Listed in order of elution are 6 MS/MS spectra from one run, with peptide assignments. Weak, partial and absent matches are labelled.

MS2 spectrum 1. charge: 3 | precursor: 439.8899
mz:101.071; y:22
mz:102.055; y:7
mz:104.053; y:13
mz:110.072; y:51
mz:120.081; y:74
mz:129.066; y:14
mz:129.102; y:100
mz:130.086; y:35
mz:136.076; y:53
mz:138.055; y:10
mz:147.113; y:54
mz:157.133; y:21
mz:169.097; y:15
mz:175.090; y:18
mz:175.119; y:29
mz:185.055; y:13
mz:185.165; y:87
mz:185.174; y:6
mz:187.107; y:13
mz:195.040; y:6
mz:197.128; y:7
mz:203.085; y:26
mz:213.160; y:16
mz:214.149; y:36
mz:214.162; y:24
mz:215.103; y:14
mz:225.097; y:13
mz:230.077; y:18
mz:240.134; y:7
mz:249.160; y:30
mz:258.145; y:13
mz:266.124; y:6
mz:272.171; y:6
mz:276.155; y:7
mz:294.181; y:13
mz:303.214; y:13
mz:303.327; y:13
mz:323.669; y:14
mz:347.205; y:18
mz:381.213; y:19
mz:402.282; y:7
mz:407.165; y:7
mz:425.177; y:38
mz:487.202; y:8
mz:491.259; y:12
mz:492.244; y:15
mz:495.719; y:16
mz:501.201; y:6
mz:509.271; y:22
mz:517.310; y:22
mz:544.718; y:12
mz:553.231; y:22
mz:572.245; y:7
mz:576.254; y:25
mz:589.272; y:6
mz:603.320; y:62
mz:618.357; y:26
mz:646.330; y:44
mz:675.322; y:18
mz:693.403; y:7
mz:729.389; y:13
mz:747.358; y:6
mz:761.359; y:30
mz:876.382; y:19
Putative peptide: HSEAFQTDVKR - confident
Mods: none
Elemental formula: C56H88N18O19
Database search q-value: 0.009
Marked peaks: 175.119 y1, 303.214 y2, 402.282 y3, 517.310 y4, 618.357 y5, 225.097 b2, 425.177 b4, 572.245 b5, 729.389 y6-NH3, 407.165 b4-H2O, 101.071 Imm-Q, 102.055 Imm-E, 110.072 Imm-H, 120.081 Imm-F

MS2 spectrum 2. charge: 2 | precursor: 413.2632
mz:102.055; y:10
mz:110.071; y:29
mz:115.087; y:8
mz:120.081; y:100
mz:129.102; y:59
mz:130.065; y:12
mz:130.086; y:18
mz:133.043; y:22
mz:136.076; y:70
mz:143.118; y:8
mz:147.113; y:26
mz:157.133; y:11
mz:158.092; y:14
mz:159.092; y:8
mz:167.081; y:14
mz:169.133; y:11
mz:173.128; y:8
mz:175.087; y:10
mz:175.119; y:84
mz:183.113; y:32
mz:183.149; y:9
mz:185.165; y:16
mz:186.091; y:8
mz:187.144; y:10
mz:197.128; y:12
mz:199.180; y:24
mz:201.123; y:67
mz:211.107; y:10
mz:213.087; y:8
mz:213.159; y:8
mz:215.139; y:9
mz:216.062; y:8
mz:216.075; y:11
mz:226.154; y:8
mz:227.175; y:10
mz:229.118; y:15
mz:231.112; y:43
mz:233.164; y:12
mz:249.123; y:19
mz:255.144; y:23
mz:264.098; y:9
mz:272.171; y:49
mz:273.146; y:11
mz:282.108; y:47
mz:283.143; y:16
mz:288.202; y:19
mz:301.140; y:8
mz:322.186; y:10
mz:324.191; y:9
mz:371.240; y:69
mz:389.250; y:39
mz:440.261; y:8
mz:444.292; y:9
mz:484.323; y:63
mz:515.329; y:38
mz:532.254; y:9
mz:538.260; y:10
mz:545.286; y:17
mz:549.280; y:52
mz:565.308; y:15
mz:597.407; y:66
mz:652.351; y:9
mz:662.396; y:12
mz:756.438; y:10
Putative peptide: no peptide assigned

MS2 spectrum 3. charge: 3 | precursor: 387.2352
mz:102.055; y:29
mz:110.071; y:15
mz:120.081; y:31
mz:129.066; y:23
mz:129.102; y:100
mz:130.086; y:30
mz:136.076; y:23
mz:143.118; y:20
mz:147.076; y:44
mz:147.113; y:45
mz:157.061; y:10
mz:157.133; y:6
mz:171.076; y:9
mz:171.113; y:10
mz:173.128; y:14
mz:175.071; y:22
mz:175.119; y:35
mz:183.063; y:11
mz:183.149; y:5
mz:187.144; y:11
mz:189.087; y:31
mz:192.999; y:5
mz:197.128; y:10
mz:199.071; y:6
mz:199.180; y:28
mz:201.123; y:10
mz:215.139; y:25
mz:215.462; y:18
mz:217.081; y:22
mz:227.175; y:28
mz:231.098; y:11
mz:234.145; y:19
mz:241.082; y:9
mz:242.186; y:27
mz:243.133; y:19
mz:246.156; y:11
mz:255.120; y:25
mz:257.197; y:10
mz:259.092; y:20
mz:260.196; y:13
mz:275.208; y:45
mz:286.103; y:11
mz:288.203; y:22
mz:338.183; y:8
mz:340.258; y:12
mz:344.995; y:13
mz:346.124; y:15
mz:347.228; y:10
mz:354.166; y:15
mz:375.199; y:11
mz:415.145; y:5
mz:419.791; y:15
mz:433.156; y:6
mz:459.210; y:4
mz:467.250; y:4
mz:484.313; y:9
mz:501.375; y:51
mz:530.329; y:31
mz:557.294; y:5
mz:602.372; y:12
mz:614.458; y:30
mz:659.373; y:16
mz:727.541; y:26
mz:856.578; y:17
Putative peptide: SSEELLLLKK - confident
Mods: none
Elemental formula: C52H94N12O17
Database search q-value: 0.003
Marked peaks: 147.113 y1, 275.208 y2, 501.375 y4, 614.458 y5, 727.541 y6, 856.578 y7, 175.071 b2, 433.156 b4, 129.102 y1-H2O, 130.086 y1-NH3, 257.197 y2-H2O, 419.791 y7-H2O(2+), 484.313 y8-H2O(2+), 157.061 b2-H2O, 286.103 b3-H2O, 415.145 b4-H2O, 147.076 a2, 340.258 int LLL, 346.124 int SEE, 459.210 int SEEL, 102.055 Imm-E

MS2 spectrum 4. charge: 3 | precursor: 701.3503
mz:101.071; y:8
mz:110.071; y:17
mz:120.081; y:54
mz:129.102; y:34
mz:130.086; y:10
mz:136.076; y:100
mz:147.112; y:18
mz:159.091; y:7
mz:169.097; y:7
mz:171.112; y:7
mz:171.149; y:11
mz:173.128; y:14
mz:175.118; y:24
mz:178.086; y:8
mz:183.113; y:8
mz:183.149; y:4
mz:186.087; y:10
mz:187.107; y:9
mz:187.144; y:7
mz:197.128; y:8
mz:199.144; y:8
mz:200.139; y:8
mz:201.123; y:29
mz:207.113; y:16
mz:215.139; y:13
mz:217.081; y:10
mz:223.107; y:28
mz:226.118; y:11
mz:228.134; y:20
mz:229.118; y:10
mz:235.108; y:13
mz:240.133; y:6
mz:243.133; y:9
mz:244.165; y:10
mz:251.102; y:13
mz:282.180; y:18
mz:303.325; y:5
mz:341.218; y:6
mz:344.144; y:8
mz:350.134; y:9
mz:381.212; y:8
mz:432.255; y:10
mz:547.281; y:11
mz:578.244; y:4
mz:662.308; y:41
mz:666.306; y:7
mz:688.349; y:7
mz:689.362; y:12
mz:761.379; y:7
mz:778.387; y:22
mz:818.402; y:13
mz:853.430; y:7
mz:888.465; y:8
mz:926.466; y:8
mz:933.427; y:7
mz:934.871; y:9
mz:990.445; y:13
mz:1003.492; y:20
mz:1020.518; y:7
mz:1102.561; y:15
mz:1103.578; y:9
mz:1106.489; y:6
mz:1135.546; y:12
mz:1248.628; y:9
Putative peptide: unassigned

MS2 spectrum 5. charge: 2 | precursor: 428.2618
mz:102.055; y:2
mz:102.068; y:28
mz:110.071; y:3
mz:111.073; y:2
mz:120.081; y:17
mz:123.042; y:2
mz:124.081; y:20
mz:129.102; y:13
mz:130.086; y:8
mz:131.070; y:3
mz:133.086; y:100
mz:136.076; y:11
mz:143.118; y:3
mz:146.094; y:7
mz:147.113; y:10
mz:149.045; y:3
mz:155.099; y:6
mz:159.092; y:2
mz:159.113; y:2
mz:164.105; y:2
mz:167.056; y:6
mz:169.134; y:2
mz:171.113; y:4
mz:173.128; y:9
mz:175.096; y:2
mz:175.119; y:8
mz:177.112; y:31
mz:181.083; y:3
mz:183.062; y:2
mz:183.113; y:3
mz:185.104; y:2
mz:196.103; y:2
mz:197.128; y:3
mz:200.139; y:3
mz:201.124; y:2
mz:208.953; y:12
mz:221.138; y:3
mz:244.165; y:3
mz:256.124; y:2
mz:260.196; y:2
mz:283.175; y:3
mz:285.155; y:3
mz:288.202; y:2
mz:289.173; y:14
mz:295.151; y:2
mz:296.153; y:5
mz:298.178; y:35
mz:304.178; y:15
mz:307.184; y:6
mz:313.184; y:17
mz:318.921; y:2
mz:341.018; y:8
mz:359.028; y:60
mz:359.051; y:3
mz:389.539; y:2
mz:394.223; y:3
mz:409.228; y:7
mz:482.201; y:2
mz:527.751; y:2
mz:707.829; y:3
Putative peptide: no reliable match

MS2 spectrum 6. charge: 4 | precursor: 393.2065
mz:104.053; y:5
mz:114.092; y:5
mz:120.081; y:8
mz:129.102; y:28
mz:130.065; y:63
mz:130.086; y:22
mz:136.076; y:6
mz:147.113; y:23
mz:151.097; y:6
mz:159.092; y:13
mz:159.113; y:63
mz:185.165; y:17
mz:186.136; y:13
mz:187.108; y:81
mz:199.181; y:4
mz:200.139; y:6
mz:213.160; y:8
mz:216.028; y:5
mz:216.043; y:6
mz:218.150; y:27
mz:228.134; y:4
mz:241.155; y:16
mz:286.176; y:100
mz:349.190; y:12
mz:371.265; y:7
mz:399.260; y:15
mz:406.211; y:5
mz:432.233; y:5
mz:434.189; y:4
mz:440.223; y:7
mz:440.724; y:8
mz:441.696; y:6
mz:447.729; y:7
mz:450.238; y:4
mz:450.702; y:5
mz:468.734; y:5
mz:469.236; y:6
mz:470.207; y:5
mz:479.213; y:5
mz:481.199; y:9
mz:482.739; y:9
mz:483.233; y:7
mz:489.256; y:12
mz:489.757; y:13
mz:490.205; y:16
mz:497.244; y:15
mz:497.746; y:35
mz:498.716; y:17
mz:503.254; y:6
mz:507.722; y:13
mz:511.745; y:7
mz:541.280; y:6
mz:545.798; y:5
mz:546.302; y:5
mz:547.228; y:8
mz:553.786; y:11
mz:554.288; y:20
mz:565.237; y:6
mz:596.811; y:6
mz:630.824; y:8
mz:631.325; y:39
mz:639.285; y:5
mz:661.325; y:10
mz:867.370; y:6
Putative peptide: no confident match

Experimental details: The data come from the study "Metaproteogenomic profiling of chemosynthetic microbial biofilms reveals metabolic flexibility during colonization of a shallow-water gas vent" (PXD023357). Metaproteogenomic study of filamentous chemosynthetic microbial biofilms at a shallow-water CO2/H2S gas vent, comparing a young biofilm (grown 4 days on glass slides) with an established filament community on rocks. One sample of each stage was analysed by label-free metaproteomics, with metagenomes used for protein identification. The sample: organism: microbial mat metagenome (Epsilon- and Gammaproteobacteria); material: filamentous microbial biofilm; setting: shallow-water marine gas vent, about 3 m depth; extract: total protein, Laemmli buffer and urea, in-gel trypsin digest; method: label-free nanoLC-MS/MS, C18, Q Exactive HF, data-dependent acquisition. Proteins were cut into peptides with trypsin.